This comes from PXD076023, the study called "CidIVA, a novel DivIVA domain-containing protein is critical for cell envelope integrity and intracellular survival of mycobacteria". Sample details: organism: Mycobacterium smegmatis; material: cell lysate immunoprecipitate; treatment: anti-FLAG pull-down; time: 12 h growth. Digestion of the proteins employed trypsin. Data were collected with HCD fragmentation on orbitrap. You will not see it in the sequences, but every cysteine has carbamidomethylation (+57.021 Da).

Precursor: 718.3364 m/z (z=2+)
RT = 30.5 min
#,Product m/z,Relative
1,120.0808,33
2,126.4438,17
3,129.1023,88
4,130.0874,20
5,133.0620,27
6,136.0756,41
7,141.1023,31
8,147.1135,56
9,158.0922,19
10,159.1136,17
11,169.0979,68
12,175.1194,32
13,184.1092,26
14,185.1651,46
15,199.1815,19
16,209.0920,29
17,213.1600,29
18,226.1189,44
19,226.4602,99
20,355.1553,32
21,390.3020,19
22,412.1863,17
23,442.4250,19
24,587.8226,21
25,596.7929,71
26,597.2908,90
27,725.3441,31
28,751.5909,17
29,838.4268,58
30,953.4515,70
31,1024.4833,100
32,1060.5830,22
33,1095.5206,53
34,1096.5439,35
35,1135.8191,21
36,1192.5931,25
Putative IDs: {"AGDPAADLQYMQR": "99%"}
Mass error: +1.5 ppm
Share of listed intensity explained: 49%
Backbone bonds with an ion: 8 of 12
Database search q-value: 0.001
Explained peaks: {"Y immonium": 136.08, "PA-CO internal": 141.10, "y1-NH3+": 158.09, "PA internal": 169.10, "y1+": 175.12, "b5+": 412.19, "y10++": 596.79, "y4+": 597.29, "y5+": 725.34, "y6+": 838.43, "y7+": 953.45, "y8+": 1024.48, "y9+": 1095.52, "y10+": 1192.59}